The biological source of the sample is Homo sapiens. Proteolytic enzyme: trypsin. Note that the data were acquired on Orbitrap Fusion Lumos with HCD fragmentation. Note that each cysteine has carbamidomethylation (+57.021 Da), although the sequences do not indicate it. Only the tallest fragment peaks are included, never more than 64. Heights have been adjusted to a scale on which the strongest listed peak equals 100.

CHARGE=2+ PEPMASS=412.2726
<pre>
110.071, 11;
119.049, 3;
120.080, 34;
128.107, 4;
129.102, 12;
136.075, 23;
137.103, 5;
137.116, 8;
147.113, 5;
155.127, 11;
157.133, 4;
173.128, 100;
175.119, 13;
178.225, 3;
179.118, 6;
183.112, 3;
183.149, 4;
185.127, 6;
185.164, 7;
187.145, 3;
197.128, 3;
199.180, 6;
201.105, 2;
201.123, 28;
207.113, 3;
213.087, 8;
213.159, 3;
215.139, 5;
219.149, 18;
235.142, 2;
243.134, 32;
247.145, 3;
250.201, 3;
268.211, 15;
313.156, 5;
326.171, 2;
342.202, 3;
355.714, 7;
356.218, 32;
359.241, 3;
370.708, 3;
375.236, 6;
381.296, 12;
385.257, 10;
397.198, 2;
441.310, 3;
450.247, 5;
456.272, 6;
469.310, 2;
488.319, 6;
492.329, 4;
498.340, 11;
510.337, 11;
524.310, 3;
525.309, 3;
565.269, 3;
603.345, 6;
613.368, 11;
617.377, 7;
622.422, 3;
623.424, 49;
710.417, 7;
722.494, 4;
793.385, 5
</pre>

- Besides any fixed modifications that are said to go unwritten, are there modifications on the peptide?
  Yes, namely a heavy SILAC label on K7.

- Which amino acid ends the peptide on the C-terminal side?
  Lysine [K].

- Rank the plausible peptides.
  {"TVLELIK[+8.0142]": 0.99}

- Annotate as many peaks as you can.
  [(137.116, "y1-H2O"), (155.127, "y1"), (173.128, "a2"), (183.112, "b2-H2O"), (201.123, "b2"), (250.201, "y2-H2O"), (268.211, "y2"), (342.202, "int(VLE)"), (356.218, "int(LEL)"), (381.296, "y3"), (492.329, "y4-H2O"), (510.337, "y4"), (623.424, "y5"), (722.494, "y6")]

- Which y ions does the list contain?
  y1, y2, y3, y4, y5 and y6.

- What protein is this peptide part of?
  2'-5'-oligoadenylate synthase 2 (OAS2, P29728), residues 250 to 256.

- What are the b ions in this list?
  b2.

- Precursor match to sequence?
  Theoretical m/z 412.2726; mass error +0.1 ppm.